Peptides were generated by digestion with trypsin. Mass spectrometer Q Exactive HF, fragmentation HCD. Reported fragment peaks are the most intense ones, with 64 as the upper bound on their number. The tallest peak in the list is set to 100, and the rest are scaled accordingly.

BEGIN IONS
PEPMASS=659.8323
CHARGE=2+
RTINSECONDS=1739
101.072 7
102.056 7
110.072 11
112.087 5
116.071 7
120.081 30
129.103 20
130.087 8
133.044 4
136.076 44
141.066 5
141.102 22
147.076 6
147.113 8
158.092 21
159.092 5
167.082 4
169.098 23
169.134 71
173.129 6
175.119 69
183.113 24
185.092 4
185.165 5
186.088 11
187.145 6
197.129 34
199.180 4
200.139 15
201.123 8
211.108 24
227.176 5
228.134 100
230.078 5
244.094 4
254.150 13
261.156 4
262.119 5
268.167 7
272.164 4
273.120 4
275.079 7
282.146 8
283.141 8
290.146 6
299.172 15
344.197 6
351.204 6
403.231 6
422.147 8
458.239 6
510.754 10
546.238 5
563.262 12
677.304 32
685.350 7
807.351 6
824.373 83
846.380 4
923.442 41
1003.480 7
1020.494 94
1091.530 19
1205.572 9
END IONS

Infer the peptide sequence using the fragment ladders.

Precursor m/z = 659.8323, charge = 2+, neutral mass = 1317.650 Da.

y series from the C-terminal end, starting value H2O + H+ (19.018):
y1 175.119: +156.101 = R
y2 290.146: +115.027 = D
y3 403.231: +113.085 = L/I
y4 563.262: +160.031 = C(+57.02)
y5 677.304: +114.042 = N
y6 824.373: +147.069 = F
y7 923.442: +99.069 = V
y8 1020.494: +97.052 = P
y9 1091.530: +71.036 = A
y10 1205.572: +114.042 = N
The gap from the last y ion to the whole peptide (MH+) is 113.09, which corresponds to L/I

b ladder (N-terminus first), start = proton (1.007):
b2 228.134: +227.127 = a gap, perhaps A + R, or L/I + N, or Q + V
b3 299.172: +71.038 = A

The matched peptide reads INAPVFNC(cam)LDR and has a calculated mass of 1317.650 Da. Caveat: nothing in these steps tells L from I.

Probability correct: 99%
Fragment assignments:
* 228.134 = b(2)
* 1020.494 = y(8)
* 824.373 = y(6)
* 169.134 = internal PV-CO
* 175.119 = y(1)
* 923.442 = y(7)
* 197.129 = internal PV
* 677.304 = y(5)
* 120.081 = immonium F
* 211.108 = b(2)-NH3
* 169.098 = internal AP
* 141.102 = internal AP-CO
* 158.092 = y(1)-NH3
* 1091.530 = y(9)
* 299.172 = b(3)
* 200.139 = a(2)
* 563.262 = y(4)
* 186.088 = internal NA
* 510.754 = y(8)++
* 1205.572 = y(10)
* 282.146 = b(3)-NH3
* 283.141 = internal NAP
* 422.147 = internal FNC(cam)
* 275.079 = internal NC(cam)
* 268.167 = internal APV
* 807.351 = y(6)-NH3
* 403.231 = y(3)
* 458.239 = internal PVFN
* 290.146 = y(2)
* 344.197 = internal PVF
* 112.087 = immonium R-NH3
* 262.119 = internal FN
* 546.238 = y(4)-NH3
* 133.044 = immonium C(cam)
* 273.120 = y(2)-NH3